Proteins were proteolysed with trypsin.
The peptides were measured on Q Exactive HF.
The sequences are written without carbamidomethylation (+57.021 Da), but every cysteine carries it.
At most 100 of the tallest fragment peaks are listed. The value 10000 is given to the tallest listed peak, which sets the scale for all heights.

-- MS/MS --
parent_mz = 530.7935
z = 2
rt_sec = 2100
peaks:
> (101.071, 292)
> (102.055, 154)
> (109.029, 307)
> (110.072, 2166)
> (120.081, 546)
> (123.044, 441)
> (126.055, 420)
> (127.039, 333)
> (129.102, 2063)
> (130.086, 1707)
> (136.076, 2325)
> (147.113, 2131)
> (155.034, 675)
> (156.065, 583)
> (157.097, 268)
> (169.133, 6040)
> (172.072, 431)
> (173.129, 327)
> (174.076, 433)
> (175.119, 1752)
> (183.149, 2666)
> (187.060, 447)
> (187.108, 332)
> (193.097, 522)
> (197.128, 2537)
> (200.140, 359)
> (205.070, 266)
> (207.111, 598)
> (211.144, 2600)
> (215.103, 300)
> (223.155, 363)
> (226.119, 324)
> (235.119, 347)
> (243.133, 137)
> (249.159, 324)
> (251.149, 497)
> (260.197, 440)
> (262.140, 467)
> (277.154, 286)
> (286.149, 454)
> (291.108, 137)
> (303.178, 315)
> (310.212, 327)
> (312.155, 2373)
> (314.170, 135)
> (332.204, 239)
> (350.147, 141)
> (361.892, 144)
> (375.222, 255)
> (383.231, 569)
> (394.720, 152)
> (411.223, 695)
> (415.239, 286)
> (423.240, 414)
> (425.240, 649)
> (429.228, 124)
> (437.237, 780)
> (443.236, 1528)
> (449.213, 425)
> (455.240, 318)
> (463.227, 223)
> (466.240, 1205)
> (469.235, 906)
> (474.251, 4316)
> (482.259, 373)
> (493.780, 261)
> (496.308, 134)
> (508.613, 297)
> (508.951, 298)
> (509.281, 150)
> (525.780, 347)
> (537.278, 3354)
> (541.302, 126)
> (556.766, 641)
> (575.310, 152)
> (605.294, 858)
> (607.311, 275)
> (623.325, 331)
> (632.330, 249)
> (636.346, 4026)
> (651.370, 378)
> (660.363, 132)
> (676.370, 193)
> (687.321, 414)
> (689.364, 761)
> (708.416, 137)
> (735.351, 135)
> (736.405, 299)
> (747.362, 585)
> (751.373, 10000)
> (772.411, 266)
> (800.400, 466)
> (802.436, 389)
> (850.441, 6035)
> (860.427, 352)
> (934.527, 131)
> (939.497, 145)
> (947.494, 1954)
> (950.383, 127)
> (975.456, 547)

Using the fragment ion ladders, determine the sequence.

Given a precursor m/z of 530.7935 and a charge of 2+, the neutral mass equals 1059.572 Da.

y series read C-terminus first; origin at water plus a proton (19.018):
y1 175.119: +156.101 = R
y2 303.178: +128.059 = Q
y3 466.240: +163.062 = Y
y4 537.278: +71.038 = A
y5 636.346: +99.068 = V
y6 751.373: +115.027 = D
y7 850.441: +99.068 = V
y8 947.494: +97.053 = P
Last y ion to whole peptide (MH+): 113.09 = L/I

The b series goes from the N-terminus, and its starting value is a proton (1.007):
b2 211.144: +210.137 = a gap that fits L/I + P (order open)
b3 310.212: +99.068 = V
b4 425.240: +115.028 = D

Peptide matched to the spectrum: LPVDVAYQR, computed mass 1059.571 Da. Caveat: nothing in these steps tells L from I.

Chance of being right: 0.99
Peak identities:
mz,ion
101.071,Q immonium
136.076,Y immonium
169.133,PV-CO internal
175.119,y_1
183.149,a_2
187.108,VD-CO internal
197.128,PV internal
211.144,b_2
215.103,VD internal
286.149,y_2-NH3
303.178,y_2
310.212,b_3
312.155,PVD internal
314.170,VDV internal
411.223,PVDV internal
425.240,b_4
449.213,y_3-NH3
466.240,y_3
474.251,y_8++
482.259,PVDVA internal
537.278,y_4
636.346,y_5
751.373,y_6
850.441,y_7
947.494,y_8